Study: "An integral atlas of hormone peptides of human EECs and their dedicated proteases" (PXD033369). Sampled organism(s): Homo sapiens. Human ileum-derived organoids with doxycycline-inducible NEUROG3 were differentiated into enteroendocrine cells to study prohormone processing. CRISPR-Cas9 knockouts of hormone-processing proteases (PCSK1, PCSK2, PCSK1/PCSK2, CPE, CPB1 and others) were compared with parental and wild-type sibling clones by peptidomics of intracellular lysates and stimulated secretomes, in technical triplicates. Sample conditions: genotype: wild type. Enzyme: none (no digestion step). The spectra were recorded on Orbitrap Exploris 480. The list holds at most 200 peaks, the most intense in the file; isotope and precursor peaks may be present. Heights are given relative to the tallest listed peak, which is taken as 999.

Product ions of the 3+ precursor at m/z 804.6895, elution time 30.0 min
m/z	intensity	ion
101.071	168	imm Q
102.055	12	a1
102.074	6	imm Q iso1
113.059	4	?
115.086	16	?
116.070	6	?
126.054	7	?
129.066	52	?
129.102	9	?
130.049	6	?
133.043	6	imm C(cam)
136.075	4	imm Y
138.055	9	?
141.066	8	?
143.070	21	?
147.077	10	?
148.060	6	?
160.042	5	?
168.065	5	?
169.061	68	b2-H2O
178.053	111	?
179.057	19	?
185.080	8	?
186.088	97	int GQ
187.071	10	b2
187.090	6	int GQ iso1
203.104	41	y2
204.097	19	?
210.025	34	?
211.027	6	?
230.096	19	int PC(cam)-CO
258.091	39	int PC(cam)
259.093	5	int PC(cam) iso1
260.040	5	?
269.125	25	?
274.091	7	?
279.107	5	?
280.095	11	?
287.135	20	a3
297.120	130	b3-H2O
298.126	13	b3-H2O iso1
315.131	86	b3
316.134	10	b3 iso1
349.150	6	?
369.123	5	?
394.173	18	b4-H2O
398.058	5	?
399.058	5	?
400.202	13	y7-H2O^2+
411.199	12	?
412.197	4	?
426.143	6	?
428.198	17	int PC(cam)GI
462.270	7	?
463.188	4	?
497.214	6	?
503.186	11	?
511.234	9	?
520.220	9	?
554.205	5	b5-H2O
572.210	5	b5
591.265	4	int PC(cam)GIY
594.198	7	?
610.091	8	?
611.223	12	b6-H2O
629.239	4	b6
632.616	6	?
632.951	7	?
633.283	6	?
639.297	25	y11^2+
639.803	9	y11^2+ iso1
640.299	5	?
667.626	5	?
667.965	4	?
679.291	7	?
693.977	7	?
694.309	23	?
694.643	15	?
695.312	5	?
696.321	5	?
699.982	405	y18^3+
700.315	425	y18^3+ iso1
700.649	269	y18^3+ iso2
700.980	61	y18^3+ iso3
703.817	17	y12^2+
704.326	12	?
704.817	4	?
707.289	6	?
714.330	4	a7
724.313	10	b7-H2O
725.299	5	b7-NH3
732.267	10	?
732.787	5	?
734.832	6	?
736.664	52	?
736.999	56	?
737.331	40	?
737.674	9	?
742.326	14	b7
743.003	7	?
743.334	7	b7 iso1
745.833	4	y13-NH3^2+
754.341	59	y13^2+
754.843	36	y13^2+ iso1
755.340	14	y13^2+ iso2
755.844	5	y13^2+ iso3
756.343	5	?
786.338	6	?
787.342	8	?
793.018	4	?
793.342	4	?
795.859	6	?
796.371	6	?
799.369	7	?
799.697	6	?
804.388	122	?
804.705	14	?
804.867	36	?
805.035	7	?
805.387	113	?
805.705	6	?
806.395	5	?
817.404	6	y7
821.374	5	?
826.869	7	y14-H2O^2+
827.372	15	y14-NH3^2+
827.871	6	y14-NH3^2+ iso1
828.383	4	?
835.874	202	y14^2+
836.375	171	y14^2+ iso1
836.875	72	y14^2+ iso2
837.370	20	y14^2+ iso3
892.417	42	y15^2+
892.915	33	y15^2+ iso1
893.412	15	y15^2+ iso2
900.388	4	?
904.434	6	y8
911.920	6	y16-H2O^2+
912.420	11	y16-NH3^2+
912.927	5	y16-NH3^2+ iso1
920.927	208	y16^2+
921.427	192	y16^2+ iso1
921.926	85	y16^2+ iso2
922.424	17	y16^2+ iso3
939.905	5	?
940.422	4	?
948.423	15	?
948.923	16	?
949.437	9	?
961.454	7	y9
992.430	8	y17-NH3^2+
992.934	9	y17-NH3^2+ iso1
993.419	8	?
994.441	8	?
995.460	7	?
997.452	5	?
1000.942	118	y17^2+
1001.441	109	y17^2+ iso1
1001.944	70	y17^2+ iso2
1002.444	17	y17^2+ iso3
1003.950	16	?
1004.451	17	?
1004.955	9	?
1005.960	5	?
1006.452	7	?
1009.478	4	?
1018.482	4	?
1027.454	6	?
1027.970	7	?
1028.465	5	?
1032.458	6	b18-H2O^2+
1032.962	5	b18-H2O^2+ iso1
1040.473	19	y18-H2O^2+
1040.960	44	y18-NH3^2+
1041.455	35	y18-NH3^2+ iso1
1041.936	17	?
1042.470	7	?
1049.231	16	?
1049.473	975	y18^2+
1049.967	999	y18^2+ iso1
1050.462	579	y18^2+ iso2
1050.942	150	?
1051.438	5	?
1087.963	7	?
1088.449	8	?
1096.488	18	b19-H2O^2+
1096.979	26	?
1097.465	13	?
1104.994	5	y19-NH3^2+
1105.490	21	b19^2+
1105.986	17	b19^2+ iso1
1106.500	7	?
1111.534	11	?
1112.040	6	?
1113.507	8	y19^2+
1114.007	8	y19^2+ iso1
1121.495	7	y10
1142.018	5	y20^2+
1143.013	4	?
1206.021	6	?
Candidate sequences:
1. EGQPC(cam)GIYTERC(cam)GSGLRC(cam)QPS	0.99
Modified residues: carbamidomethylation on C5, carbamidomethylation on C12 and carbamidomethylation on C18; Calculated monoisotopic mass: 2411.0416 Da; Precursor error: +2.1 ppm; Share of listed intensity explained: 80%; Bond coverage: 15 of 20; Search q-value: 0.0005; Species: Homo sapiens